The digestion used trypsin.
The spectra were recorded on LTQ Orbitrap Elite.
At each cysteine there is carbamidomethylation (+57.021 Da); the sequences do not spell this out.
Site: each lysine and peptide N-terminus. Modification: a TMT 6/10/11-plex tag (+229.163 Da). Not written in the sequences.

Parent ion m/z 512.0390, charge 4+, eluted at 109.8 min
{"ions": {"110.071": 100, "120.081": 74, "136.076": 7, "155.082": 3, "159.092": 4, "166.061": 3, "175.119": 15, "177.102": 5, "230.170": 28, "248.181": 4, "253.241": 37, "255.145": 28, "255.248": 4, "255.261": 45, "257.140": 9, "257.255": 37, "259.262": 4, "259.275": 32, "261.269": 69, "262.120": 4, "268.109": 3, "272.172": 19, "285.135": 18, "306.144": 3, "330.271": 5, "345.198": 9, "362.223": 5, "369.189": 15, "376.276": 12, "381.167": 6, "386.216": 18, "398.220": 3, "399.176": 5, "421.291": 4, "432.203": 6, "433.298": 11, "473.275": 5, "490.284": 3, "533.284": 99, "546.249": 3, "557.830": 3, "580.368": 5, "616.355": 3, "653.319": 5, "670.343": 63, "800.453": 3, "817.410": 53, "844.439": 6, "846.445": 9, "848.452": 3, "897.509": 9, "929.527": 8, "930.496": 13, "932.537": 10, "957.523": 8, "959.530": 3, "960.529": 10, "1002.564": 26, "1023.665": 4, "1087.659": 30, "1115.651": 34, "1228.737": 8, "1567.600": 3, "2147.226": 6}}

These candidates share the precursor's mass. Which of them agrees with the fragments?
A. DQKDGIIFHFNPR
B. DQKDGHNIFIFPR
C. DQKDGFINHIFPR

Choice A, DQKDGIIFHFNPR. Ion matches (b and y): 12 for A, 5 for B and 5 for C.

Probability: 99%
Peaks accounted for:
  110.071 imm(H)
  120.081 imm(F)
  175.119 y1
  230.170 intact tag
  255.145 y2-NH3
  257.140 FH-CO internal
  262.120 FN internal
  272.172 y2
  285.135 FH internal
  345.198 b1
  369.189 y3-NH3
  386.216 y3
  398.220 IFH internal
  399.176 HFN internal
  432.203 FHF internal
  473.275 b4²⁺
  533.284 y4
  546.249 FHFN internal
  653.319 y5-NH3
  670.343 y5
  817.410 y6
  930.496 y7
  1002.564 b5
  1087.659 a6
  1115.651 b6
  1228.737 b7